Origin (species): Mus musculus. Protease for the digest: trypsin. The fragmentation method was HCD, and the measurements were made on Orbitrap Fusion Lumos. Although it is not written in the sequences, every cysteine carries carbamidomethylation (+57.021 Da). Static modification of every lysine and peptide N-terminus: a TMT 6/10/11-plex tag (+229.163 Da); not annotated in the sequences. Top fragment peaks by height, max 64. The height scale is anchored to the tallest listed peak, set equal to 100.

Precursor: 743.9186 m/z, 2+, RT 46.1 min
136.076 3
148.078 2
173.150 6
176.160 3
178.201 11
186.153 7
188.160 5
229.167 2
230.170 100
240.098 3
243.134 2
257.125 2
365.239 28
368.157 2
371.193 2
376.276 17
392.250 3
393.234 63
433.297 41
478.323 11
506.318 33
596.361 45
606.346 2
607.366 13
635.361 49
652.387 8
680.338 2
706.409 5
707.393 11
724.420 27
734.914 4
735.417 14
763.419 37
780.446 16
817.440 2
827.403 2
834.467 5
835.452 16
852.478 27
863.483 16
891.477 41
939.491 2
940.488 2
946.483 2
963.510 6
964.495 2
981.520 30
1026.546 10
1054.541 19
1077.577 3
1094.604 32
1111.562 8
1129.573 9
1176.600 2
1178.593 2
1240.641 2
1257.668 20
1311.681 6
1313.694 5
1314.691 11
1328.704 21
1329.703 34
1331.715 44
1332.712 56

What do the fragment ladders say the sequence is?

Charge 2+ and m/z 743.9186 put the neutral mass of the precursor at 1485.823 Da.

y ions, from the C-terminus, starting at water plus a proton (19.018):
y1 376.276: +357.258 = K(+229.16)
y2 433.297: +57.021 = G
y3 596.361: +163.064 = Y
y4 724.420: +128.059 = Q
y5 852.478: +128.058 = Q
y6 981.520: +129.042 = E
y7 1094.604: +113.084 = L/I
Remaining mass between the last y ion and MH+: 392.23 = Y with the terminal +229.16

b series, read from the N-terminus, beginning at a proton (1.007):
b1 393.234: +392.227 = Y with the terminal +229.16
b2 506.318: +113.084 = L/I
b3 635.361: +129.043 = E
b4 763.419: +128.058 = Q
b5 891.477: +128.058 = Q
b6 1054.541: +163.064 = Y
b7 1111.562: +57.021 = G
Remainder from the last b ion to MH+ minus water: 357.26 = K(+229.16)

The matching sequence is YLEQQYGK, which has a calculated mass of 1485.823 Da. The steps do not tell L from I, so the letters chosen there are not shown by the ladders.

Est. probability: 0.99
Assigned peaks: 376.28: y1+, 433.30: y2+, 596.36: y3+, 724.42: y4+, 852.48: y5+, 981.52: y6+, 1094.60: y7+, 393.23: b1+, 506.32: b2+, 635.36: b3+, 763.42: b4+, 891.48: b5+, 1054.54: b6+, 1111.56: b7+, 706.41: y4-H2O+, 707.39: y4-NH3+, 835.45: y5-NH3+, 963.51: y6-H2O+, 964.50: y6-NH3+, 1077.58: y7-NH3+, 365.24: a1+, 478.32: a2+, 607.37: a3+, 863.48: a5+, 1026.55: a6+, 734.91: precursor-H2O++, 243.13: int(LE), 257.13: int(QQ), 371.19: int(LEQ), 136.08: Y immonium, 230.17: tag ion